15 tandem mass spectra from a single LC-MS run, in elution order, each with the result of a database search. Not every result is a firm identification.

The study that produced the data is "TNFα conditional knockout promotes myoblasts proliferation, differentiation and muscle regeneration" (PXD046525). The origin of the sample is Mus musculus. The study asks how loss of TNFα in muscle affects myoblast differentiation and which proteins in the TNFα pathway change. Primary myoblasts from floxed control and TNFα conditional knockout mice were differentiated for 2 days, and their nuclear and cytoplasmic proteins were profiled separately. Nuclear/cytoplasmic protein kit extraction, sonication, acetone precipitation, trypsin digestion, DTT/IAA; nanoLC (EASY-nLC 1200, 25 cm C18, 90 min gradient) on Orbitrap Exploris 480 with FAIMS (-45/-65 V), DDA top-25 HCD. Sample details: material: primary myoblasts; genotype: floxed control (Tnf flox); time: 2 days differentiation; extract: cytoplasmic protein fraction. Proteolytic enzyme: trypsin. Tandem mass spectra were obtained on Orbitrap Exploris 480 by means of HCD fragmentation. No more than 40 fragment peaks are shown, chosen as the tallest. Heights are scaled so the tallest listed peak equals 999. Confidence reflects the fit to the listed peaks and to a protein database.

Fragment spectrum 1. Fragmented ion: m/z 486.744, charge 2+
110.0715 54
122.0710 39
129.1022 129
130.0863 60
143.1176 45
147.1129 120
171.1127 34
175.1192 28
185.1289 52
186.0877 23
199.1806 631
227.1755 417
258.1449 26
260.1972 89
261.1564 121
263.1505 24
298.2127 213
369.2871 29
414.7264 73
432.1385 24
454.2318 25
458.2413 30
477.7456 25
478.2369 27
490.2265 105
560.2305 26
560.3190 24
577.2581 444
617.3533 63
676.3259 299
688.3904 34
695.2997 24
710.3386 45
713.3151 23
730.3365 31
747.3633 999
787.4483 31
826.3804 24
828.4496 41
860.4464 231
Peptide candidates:
1. QPPC(cam)TELK 35%
Identified fragments: 747.3633 (y6), 129.1022 (y1-H2O), 147.1129 (y1), 260.1972 (y2), 130.0863 (y1-NH3), 730.3365 (y6-NH3), 478.2369 (precursor-NH3 2+), 477.7456 (precursor-H2O 2+), 826.3804 (b7)

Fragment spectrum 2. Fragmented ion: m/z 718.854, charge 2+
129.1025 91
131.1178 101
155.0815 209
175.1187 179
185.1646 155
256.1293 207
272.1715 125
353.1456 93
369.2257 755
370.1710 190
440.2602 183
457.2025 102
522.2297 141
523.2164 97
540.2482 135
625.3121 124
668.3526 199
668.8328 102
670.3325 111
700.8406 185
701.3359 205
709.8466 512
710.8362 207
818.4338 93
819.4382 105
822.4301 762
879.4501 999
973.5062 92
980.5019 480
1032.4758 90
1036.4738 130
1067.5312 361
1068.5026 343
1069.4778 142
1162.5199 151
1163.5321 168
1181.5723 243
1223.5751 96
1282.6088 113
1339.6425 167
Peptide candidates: unassigned

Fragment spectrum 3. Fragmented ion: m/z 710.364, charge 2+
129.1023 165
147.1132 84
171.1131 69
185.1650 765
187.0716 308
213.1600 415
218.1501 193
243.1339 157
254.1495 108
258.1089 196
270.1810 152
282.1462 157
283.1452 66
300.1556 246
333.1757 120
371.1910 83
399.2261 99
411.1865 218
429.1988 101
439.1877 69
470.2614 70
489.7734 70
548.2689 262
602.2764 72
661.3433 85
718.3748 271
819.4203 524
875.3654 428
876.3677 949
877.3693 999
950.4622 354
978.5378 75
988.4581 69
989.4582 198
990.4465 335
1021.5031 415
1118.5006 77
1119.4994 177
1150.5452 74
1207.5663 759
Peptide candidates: unknown

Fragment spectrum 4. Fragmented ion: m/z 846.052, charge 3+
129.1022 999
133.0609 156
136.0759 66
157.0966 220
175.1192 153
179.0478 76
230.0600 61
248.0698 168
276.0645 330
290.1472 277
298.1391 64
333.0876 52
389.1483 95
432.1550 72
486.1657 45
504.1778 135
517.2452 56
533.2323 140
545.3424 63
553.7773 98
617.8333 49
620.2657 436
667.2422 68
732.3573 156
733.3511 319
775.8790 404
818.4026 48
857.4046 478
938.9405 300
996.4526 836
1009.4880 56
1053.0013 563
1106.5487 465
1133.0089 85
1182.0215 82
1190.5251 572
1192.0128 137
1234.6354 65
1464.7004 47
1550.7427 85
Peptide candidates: unknown

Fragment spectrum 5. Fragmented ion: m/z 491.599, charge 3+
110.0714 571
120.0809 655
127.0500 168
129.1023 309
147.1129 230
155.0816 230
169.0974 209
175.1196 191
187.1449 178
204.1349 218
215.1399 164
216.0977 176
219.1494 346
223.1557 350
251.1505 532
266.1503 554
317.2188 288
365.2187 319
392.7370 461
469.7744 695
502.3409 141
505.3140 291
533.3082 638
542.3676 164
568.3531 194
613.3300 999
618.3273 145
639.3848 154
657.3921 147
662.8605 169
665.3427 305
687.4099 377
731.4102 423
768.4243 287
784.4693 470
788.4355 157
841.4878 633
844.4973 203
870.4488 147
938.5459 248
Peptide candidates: unassigned

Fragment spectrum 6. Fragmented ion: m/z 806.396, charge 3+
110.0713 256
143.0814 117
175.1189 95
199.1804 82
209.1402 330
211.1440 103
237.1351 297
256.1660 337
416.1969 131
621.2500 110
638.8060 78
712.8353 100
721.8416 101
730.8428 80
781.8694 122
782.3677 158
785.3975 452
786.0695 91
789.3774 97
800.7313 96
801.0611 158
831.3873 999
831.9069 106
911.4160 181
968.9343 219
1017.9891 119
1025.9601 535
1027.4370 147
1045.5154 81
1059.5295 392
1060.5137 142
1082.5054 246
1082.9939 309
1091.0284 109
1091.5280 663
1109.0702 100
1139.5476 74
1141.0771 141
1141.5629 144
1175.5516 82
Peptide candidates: unknown

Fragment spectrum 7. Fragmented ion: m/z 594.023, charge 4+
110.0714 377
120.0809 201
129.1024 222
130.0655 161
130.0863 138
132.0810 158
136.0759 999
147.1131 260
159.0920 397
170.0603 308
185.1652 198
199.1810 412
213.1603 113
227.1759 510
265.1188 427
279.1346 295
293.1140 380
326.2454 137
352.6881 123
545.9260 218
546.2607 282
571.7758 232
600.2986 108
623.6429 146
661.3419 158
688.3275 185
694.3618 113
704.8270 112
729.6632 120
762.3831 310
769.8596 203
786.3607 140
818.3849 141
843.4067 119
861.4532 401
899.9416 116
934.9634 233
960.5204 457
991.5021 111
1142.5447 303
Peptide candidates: none found

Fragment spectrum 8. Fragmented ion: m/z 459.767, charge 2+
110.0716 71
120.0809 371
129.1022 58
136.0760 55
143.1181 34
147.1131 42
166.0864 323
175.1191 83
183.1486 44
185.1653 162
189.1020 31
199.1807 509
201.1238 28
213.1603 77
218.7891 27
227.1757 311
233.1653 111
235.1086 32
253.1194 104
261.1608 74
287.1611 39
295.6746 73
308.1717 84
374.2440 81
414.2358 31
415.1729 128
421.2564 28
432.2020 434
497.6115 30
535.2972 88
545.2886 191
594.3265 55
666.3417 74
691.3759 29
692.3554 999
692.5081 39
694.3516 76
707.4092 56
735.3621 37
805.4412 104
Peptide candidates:
1. LLFLPC(cam)R 85%
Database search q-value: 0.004
Identified fragments: 692.3554 (y5), 199.1807 (a2), 432.2020 (y3), 120.0809 (imm(F)), 227.1757 (b2), 545.2886 (y4), 415.1729 (y3-NH3), 233.1653 (int LF-CO), 805.4412 (y6), 175.1191 (y1), 374.2440 (b3), 261.1608 (int LF)

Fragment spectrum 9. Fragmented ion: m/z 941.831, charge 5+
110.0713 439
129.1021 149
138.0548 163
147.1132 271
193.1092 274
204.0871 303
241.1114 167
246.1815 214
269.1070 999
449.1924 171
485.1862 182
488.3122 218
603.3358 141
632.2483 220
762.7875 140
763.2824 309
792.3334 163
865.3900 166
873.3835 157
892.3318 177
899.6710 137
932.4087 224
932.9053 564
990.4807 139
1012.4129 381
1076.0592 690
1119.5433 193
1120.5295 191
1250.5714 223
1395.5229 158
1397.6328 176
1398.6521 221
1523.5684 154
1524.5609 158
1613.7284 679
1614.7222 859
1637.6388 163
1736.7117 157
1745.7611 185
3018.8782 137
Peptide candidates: unidentified

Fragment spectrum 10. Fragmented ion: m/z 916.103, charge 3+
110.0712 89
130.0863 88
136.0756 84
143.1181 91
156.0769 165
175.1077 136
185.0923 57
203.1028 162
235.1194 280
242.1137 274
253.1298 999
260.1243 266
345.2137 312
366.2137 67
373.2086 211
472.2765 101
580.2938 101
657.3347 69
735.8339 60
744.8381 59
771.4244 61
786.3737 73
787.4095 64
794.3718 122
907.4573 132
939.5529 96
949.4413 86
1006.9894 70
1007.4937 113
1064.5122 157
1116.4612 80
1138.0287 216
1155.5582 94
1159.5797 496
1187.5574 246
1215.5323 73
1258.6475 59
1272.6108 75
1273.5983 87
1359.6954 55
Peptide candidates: unassigned

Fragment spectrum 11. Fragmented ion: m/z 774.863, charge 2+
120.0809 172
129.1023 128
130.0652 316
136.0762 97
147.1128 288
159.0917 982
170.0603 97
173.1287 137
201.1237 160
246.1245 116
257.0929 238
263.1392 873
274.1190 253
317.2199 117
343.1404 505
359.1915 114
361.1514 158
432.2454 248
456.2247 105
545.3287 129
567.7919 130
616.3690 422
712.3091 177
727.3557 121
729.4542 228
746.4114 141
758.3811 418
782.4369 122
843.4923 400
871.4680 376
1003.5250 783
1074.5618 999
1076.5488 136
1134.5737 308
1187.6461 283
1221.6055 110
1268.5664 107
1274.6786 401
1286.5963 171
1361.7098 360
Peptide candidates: not identified

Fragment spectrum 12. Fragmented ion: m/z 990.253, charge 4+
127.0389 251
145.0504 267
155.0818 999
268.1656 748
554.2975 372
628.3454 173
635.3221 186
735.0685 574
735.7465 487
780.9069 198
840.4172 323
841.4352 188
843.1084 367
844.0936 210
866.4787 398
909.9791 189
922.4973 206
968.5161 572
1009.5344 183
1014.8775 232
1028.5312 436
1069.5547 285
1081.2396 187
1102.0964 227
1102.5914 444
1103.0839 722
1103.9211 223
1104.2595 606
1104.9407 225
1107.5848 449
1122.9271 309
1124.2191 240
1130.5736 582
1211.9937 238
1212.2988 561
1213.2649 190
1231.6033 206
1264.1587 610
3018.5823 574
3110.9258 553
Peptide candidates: no peptide assigned

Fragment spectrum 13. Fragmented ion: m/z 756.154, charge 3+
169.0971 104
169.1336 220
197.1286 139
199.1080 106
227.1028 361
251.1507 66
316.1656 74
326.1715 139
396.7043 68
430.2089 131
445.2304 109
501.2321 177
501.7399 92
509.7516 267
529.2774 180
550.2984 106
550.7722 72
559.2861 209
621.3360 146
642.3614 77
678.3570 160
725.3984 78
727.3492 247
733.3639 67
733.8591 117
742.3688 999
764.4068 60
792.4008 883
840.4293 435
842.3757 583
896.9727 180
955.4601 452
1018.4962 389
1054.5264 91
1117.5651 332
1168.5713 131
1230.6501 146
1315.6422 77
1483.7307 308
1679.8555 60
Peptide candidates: unassigned
A peptide near this m/z would explain some peaks: HIADLAGNPEVILPVPAFNVINGGSHAGNK (4+, m/z 756.16): 251.1507 (b2), 550.2984 (b5), 621.3360 (b6), 678.3570 (b7), 727.3492 (y8), 792.4008 (b8), 1018.4962 (b10), 1117.5651 (b11), 1230.6501 (b12)

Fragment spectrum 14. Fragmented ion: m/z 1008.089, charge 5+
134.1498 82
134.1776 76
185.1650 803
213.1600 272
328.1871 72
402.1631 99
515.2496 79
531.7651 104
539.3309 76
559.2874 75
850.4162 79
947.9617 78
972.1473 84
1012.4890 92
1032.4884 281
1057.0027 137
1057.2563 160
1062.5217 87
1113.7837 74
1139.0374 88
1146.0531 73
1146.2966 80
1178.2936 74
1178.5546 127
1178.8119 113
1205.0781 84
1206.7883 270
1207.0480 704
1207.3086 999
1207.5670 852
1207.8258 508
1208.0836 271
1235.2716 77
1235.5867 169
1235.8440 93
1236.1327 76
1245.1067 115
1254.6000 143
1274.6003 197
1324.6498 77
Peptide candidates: unassigned

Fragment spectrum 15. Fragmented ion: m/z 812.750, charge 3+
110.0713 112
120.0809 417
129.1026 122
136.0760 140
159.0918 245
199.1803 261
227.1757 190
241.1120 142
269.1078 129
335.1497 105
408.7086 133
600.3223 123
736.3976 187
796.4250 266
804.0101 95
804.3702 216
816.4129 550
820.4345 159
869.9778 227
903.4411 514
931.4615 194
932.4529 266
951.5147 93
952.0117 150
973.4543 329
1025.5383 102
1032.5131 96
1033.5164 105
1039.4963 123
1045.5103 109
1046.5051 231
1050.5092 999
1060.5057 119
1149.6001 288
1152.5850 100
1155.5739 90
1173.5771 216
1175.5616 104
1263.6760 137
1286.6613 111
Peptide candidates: not identified